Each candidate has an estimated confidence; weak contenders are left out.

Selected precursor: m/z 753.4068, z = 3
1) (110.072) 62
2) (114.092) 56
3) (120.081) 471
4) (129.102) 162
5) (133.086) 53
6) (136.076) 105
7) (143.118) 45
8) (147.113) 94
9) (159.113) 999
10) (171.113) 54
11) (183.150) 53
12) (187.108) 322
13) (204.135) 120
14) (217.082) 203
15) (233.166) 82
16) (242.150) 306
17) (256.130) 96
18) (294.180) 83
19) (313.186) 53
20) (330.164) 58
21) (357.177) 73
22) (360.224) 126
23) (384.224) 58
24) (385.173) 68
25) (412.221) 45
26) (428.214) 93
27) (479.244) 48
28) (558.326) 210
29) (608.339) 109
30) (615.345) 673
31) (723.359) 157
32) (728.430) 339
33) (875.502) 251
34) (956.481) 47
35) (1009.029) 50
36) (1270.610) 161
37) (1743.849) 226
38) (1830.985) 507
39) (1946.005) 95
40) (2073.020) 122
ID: AGLADPNRPSGSFLFLGPTGVGK
Match probability: 90%
PTMs: none | Molecular formula: C102H160N28O30 | Precursor error: +5.8 ppm | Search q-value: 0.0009
Annotated peaks: 147.113 (y1) | 204.135 (y2) | 360.224 (y4) | 558.326 (y6) | 615.345 (y7) | 728.430 (y8) | 875.502 (y9) | 1830.985 (y18) | 1946.005 (y19) | 1009.029 (y20^2+) | 242.150 (b3) | 313.186 (b4) | 428.214 (b5) | 1270.610 (b13) | 129.102 (y1-H2O) | 187.108 (y2-NH3) | 143.118 (int GL-CO) | 171.113 (int GL) | 256.130 (int GPT) | 357.177 (int GLAD) | 412.221 (int PTGVG) | 120.081 (imm(F))

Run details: Peptides were produced with trypsin as the protease. Data were collected on Orbitrap Fusion. Where isotope peaks gave a fragment's charge, it was converted to its singly charged m/z.